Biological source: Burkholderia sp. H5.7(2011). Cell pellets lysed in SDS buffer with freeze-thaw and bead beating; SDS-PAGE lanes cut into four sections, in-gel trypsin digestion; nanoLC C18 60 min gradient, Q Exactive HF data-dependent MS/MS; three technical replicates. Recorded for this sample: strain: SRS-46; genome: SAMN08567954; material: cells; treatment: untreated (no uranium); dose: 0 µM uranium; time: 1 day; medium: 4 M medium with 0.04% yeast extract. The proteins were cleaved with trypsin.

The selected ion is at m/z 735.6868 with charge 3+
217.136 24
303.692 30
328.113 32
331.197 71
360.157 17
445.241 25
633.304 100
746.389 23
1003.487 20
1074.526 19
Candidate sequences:
#1 MLDLAFPDDIAEQLGMNPSK | highly likely
Modified residues: none | Mass error: -4.9 ppm | Matched intensity: 92% | Bonds covered: 7 of 19 | Order not shown by the fragments: M1-D3, L4-I10, E12-Q13, G15-M16, P18-K20
Annotated peaks: 633.304 -> y6, 331.197 -> y3, 328.113 -> PDD internal, 445.241 -> y4, 217.136 -> a2, 746.389 -> y7, 1003.487 -> y9, 1074.526 -> y10, 360.157 -> b3